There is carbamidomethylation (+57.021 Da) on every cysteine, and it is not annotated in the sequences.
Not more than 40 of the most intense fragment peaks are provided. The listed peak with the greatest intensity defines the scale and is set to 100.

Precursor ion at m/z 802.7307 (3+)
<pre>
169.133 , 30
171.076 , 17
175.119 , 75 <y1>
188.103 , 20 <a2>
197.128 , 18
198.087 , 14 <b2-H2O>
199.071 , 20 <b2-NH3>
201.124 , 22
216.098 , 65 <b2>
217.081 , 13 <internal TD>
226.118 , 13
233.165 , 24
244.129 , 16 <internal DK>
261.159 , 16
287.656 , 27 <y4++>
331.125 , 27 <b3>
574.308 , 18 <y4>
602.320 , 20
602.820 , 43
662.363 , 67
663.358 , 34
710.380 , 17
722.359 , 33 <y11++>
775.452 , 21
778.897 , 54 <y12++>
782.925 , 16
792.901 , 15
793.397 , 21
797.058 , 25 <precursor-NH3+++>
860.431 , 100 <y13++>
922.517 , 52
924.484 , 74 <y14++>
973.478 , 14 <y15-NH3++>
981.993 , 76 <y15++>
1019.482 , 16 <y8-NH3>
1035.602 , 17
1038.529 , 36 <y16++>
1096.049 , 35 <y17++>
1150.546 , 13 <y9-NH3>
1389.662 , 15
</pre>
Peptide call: NTDIDKYIYLMALYDRNER (0.99)
Mods: none | Bonds covered: 9 of 18 | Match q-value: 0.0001 | Protein's organism: Dreissena polymorpha | Neutral mass: 2405.170 Da

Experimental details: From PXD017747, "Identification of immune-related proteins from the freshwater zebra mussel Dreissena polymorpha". The sample was taken from Dreissena polymorpha. enzyme=trypsin. Acquisition was done on Q Exactive HF.